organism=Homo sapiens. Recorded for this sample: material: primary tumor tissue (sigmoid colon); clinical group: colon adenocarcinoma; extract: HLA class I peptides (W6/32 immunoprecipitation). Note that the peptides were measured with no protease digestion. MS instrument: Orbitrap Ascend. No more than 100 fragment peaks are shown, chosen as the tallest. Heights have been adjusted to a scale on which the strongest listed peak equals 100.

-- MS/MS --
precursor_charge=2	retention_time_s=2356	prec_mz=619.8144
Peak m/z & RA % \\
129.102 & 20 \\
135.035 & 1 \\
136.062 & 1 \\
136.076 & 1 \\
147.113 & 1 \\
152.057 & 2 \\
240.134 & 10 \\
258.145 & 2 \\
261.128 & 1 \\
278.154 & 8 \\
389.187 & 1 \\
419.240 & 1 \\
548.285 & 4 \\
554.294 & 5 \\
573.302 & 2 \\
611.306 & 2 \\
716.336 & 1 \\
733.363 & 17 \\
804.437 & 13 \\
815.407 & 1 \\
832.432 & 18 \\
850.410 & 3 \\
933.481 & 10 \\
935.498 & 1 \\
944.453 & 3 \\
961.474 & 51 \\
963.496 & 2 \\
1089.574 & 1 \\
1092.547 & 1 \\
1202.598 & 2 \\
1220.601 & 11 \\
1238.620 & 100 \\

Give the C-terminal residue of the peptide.
Methionine, written M.

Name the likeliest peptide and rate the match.
RVYEANVEKM
Confidence: very high

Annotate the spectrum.
136.076 [Imm-Y] | 261.128 [y2-NH3] | 278.154 [y2] | 389.187 [y3-H2O] | 419.240 [b3] | 548.285 [b4] | 611.306 [parent-NH3++] | 716.336 [b6-NH3] | 733.363 [b6] | 804.437 [a7] | 815.407 [b7-NH3] | 832.432 [b7] | 933.481 [a8] | 944.453 [b8-NH3] | 961.474 [b8] | 1089.574 [b9] | 1238.620 [parent]